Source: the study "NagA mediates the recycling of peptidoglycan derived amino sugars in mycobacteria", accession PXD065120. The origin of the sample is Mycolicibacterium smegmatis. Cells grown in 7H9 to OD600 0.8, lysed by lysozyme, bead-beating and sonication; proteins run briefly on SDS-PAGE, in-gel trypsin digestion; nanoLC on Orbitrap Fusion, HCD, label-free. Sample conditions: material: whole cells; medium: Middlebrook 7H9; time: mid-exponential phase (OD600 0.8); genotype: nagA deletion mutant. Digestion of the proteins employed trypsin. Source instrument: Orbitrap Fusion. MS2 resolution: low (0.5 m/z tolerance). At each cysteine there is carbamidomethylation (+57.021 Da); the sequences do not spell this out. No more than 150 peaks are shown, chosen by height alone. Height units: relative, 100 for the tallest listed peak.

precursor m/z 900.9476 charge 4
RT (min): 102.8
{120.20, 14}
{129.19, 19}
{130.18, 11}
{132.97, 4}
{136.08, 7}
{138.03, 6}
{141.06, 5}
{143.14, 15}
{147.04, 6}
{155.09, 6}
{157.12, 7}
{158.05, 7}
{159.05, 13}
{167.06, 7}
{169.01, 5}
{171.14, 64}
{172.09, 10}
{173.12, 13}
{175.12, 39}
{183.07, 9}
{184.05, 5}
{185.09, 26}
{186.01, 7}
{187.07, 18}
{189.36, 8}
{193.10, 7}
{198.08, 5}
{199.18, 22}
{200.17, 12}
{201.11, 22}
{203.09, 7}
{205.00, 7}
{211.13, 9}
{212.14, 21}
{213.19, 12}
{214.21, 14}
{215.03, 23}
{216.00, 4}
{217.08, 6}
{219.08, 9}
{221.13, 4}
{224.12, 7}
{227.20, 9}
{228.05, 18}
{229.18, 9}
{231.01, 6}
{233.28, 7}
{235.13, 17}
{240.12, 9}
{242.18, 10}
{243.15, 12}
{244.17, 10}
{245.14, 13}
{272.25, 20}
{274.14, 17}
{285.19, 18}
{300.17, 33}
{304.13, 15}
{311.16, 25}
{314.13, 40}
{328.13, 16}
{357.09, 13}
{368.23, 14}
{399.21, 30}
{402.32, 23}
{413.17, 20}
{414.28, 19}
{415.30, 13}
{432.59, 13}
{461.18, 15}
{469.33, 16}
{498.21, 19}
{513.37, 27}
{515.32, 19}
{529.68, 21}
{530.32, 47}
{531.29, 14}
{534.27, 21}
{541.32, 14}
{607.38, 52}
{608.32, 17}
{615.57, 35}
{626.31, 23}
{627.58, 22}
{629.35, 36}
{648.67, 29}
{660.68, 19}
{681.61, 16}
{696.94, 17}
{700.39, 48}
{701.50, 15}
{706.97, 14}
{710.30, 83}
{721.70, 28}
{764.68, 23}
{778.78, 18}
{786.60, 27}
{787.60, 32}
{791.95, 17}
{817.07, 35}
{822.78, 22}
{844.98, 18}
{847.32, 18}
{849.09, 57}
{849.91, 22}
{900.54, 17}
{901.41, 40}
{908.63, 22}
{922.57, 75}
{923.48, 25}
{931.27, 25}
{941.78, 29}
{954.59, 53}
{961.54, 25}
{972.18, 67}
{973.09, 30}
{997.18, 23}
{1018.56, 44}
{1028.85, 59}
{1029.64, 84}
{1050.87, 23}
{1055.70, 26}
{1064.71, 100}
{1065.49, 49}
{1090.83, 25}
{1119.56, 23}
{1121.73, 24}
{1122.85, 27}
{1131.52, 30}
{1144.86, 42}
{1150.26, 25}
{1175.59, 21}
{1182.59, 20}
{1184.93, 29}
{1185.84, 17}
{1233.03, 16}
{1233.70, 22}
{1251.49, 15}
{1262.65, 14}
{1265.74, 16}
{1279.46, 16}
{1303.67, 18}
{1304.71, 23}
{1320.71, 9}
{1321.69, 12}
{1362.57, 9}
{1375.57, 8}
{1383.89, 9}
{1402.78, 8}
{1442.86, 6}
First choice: RGAEVLWEQLHDM[Oxidation]DFVNALGALTGNM[Oxidation]AVQQVR
Probability correct: 0.99
Molecular formula: C155H246N46O49S2
Calculated monoisotopic mass: 3599.7613 Da
Error: -0.0 ppm
Share of listed intensity explained: 29%
Bond coverage: 20 of 31
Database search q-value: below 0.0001
Source protein: Isocitrate lyase (icl, I7G4E1)
Location: 51-82
Taxon: Mycolicibacterium smegmatis
Precursor neutral mass: 3599.761 Da
Residues the ladder does not order: R1-G2, E4-L6, W7-L10, H11-D14, L19-G20, A21-L22
Peak labels: 1064.71 b18²⁺; 710.30 b18³⁺; 922.57 b15²⁺; 972.18 b16²⁺; 1028.85 b17²⁺; 849.09 b14²⁺; 700.39 y6; 530.32 y4; 1018.56 y9; 175.12 y1; 629.35 y5; 961.54 y8; 626.31 b6; 402.32 y3; 1119.56 y10; 1182.59 b10; 285.19 b3; 1303.67 y12; 847.32 y7; 274.14 y2; 701.50 y6 isotope; 143.14 b3²⁺; 120.20 F immonium; 531.29 y4 isotope; 214.21 b2; 159.05 W immonium; 1320.71 b24²⁺; 157.12 y1-H2O